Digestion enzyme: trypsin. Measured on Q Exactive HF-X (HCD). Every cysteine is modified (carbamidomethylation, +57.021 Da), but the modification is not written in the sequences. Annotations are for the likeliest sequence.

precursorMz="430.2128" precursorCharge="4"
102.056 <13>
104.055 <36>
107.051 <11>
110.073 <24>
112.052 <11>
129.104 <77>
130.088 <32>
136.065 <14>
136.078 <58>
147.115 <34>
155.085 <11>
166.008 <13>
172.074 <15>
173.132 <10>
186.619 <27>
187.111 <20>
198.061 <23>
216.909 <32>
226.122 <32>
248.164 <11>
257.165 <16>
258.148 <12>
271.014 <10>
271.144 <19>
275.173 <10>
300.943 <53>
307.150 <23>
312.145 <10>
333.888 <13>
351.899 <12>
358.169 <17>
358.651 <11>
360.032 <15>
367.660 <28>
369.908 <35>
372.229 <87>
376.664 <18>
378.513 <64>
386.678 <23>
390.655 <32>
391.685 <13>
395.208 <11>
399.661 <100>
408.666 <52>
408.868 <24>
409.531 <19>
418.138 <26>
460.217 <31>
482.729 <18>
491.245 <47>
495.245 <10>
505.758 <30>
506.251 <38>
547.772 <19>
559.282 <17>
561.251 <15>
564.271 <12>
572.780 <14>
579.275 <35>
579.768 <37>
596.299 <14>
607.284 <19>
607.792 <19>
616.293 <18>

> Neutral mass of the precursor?
From (m/z − 1.00728) × 4 we get 1716.822 Da.

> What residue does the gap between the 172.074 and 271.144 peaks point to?
Gap 99.070: valine (V), residue mass 99.068.

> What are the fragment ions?
110.073,H immonium
129.104,y(1)-H2O
130.088,y(1)-NH3
136.078,Y immonium
147.115,y(1)
172.074,b(2)
186.619,y(3)^2
257.165,y(2)-H2O
258.148,y(2)-NH3
271.144,b(3)
275.173,y(2)
372.229,y(3)
482.729,b(9)-NH3^2
491.245,b(9)^2
564.271,b(10)-NH3^2
572.780,b(10)^2
607.284,b(11)-H2O^2
616.293,b(6)

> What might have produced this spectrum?
GNVAHHHIDYSDPQK (0.99)

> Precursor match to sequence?
Against the calculated m/z of 430.2065, the error is +14.7 ppm.

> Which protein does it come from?
DsbA family protein (RAK27_08750, A0AAW9JT19, Carnobacterium maltaromaticum), residues 76 to 90.

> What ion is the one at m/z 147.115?
The ion observed at m/z 147.115 is y(1). It represents the last residue (K), charge 1+.